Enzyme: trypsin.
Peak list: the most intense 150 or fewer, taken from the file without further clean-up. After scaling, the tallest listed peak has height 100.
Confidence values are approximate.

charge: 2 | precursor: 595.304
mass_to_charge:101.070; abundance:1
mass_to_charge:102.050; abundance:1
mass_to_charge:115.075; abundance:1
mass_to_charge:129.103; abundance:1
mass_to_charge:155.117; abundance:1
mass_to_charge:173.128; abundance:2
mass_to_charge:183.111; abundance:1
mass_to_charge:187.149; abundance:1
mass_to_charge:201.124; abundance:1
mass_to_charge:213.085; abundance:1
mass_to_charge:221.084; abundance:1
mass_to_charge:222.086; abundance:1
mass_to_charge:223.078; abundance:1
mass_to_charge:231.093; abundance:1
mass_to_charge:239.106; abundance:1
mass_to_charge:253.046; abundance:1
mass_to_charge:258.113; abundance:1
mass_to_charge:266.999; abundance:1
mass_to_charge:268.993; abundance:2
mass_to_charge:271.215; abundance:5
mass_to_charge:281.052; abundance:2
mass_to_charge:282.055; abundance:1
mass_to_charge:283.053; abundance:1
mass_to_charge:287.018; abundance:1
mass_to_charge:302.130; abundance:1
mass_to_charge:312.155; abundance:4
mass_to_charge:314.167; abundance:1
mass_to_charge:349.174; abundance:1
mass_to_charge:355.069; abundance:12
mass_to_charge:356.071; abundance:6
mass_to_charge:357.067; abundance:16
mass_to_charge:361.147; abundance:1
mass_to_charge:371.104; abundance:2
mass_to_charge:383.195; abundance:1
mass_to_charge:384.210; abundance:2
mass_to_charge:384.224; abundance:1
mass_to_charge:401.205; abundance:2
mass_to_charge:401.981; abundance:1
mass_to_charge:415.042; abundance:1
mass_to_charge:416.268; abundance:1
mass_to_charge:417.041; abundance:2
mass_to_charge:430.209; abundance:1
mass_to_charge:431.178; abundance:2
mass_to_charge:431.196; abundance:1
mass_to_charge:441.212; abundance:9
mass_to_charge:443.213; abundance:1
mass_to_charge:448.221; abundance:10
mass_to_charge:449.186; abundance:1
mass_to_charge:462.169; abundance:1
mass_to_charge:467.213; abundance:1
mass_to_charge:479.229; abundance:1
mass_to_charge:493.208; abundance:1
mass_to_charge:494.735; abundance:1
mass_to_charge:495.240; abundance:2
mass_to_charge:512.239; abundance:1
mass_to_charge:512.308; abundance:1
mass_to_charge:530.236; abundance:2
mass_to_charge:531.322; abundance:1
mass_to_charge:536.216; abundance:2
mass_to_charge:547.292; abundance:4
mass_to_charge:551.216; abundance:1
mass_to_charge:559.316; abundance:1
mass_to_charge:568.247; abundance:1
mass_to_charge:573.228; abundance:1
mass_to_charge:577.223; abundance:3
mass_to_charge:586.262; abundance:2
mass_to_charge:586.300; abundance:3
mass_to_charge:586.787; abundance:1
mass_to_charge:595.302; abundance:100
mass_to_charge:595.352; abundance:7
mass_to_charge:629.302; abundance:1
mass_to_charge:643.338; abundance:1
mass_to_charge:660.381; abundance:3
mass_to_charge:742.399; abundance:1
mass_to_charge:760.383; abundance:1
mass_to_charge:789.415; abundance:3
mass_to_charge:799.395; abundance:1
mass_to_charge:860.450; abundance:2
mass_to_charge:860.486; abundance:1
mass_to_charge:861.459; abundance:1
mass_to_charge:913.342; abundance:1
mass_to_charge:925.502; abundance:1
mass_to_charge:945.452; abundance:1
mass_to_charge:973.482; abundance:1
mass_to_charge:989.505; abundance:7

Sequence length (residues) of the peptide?
The peptide is 11 residues long.

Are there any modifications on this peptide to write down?
Yes, specifically oxidation on M9.

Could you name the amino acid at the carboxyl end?
Lysine [K].

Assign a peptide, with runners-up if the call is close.
VTEAEIVPM[+15.9949]GK
Estimated confidence: 99%

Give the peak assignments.
129.103	y1-H2O
173.128	a2
183.111	b2-H2O
201.124	b2
312.155	b3-H2O
383.195	b4-H2O
384.224	y4-CH4SO
401.205	b4
431.178	int TEAE
431.196	y4-NH3
443.213	int EAEI
448.221	y4
512.239	b5-H2O
530.236	b5
547.292	y5
586.300	prec-H2O^2+
586.787	prec-NH3^2+
643.338	b6
660.381	y6
742.399	b7
789.415	y7
860.450	y8
861.459	y8 13C
925.502	y9-CH4SO
989.505	y9

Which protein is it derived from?
Filamin-B (FLNB, O75369), residues 2140 to 2150.

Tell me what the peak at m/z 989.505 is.
The peak at m/z 989.505 belongs to y9, i.e. the last 9 residues (EAEIVPMGK), charge 1+.

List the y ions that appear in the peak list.
y4, y5, y6, y7, y8 and y9.